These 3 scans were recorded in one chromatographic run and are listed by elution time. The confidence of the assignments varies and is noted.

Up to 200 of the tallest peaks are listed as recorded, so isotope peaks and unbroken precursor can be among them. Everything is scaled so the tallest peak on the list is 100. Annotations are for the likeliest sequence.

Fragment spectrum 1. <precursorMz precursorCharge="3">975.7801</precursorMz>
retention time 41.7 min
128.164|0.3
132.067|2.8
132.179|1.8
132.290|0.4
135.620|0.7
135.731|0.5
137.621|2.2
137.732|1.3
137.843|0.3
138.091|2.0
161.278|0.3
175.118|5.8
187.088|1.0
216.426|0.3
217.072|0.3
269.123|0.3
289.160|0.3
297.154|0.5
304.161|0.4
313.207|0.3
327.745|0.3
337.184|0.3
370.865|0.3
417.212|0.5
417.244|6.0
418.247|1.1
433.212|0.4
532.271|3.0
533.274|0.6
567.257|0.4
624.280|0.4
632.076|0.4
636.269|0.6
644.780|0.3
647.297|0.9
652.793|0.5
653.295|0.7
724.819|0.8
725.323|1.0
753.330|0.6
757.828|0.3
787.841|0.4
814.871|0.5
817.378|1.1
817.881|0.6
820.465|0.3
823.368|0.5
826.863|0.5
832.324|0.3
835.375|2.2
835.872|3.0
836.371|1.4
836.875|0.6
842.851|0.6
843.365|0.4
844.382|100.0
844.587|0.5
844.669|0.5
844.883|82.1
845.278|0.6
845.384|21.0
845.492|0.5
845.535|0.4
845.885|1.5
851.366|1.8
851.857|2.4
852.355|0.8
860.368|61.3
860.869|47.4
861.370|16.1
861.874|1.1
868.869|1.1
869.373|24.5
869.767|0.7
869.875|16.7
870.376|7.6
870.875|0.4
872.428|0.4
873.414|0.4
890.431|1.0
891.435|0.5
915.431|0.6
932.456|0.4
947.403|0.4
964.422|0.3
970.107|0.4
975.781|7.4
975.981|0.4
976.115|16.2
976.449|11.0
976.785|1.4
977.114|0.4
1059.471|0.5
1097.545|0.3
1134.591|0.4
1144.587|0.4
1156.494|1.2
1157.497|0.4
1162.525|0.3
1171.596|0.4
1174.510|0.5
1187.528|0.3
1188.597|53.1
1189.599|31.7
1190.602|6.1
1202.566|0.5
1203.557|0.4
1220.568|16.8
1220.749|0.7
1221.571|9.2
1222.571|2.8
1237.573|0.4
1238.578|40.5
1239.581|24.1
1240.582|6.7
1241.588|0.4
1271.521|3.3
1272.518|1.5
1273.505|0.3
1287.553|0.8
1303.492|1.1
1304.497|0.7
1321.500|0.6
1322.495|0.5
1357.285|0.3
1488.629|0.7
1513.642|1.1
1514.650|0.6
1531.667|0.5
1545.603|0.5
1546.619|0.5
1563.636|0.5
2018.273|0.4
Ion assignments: no assignments
Proposed peptide: unknown

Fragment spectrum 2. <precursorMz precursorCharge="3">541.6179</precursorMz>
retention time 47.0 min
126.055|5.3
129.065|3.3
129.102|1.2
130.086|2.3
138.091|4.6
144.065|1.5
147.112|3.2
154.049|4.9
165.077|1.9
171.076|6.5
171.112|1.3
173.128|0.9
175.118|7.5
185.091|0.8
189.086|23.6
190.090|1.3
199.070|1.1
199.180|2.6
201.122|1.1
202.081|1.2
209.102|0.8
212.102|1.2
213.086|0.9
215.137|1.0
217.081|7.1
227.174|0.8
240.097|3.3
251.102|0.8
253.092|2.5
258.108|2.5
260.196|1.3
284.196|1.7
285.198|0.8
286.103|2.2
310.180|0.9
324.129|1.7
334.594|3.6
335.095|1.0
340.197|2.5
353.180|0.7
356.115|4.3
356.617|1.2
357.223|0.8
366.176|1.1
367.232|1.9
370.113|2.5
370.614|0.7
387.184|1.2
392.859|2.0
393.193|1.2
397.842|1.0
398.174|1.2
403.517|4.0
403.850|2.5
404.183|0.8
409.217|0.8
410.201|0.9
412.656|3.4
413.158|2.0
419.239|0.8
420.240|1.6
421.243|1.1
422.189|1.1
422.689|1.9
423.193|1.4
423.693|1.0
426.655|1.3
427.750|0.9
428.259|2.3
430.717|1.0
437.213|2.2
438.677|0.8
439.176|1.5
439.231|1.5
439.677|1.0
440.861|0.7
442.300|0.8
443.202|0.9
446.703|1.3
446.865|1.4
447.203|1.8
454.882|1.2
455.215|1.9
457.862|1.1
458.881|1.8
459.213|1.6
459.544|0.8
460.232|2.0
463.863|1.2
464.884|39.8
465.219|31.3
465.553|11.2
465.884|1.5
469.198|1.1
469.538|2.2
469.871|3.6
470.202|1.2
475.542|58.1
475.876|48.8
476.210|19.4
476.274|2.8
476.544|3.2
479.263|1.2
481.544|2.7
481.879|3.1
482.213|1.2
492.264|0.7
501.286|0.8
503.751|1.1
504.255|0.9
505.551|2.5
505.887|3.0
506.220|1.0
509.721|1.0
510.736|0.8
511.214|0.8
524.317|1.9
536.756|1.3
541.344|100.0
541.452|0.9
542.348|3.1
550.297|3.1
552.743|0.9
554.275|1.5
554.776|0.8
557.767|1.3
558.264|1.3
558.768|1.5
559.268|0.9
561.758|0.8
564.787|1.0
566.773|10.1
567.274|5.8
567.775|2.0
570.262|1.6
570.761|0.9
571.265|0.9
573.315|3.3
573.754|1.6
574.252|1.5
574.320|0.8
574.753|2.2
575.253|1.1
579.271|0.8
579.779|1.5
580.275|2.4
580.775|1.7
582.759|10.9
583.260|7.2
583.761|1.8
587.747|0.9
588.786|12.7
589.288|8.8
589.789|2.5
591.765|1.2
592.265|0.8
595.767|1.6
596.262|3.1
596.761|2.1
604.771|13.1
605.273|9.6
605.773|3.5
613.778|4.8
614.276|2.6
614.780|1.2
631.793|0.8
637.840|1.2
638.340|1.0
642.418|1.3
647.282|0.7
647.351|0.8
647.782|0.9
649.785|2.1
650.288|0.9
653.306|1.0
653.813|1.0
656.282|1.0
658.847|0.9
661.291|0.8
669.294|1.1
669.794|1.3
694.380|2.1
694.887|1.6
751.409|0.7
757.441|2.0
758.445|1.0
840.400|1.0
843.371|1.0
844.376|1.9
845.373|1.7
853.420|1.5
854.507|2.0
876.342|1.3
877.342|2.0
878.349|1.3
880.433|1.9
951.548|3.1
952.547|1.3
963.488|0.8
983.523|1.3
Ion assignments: no assignments
Proposed peptide: unassigned

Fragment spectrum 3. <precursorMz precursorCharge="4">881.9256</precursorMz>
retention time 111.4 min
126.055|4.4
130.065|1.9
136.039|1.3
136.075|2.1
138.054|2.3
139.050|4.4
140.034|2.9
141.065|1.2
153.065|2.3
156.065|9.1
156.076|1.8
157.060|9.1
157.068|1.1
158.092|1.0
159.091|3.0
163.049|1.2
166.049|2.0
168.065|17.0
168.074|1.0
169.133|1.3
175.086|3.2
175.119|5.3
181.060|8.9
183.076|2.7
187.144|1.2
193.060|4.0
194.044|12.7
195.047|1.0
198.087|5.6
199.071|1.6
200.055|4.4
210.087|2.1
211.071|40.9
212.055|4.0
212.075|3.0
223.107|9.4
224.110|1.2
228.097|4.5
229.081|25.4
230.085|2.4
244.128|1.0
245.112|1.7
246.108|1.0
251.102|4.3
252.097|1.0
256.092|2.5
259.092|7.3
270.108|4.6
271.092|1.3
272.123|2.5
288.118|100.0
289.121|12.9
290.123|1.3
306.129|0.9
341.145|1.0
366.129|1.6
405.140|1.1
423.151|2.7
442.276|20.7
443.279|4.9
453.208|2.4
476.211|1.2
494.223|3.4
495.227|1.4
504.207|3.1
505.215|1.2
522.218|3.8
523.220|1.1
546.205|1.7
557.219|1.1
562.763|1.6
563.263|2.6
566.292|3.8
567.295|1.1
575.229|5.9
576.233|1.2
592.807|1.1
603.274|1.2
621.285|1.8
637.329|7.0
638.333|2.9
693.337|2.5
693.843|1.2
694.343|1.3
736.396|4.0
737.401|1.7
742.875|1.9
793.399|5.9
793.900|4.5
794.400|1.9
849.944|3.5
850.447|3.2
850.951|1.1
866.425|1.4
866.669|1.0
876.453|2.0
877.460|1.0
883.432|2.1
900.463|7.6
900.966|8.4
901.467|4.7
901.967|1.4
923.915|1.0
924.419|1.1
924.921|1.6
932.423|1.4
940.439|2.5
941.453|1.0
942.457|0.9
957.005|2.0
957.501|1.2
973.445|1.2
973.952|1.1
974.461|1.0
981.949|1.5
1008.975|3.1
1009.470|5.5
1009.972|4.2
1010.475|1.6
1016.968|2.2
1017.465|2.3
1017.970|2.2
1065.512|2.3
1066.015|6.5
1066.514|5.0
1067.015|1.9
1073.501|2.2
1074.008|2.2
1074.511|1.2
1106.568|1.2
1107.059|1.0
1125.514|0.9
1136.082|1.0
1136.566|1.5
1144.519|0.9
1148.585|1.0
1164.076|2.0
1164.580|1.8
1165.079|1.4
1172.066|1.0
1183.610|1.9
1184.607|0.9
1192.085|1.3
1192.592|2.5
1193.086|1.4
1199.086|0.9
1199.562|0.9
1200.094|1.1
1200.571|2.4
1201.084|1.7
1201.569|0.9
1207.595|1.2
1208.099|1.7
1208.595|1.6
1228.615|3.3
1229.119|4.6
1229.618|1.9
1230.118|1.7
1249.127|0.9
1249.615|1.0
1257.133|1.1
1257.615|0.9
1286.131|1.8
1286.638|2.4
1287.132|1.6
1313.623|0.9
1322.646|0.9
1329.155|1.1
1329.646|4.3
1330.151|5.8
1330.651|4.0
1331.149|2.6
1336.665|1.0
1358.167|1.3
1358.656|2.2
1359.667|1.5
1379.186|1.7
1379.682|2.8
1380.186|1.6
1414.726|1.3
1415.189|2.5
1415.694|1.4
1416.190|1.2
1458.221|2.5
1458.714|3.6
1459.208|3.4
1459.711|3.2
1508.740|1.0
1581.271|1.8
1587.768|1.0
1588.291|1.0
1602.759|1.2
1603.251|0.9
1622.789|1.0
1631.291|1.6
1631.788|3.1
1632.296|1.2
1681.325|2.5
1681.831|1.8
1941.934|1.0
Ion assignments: no assignments
Proposed peptide: no confident match

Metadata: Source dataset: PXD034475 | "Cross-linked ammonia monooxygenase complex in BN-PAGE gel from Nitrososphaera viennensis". Sample organism: Nitrososphaera viennensis EN76. Membranes from ultracentrifugation, DDM extraction, BN-PAGE; AMO band cut and cross-linked in-gel with DSSO, trypsin digestion; nano-LC (UltiMate 3000 RSLC) on Q Exactive HF-X, with or without FAIMS at CV -40/-55/-70 V. Conditions of this sample: strain: EN76; material: membrane protein complex (ammonia monooxygenase band); treatment: DSSO cross-linking; medium: freshwater medium with ammonium chloride and pyruvate, continuous culture; extract: DDM membrane extract, BN-PAGE band 7. Proteolysis was carried out with trypsin. Fragmentation was done with HCD.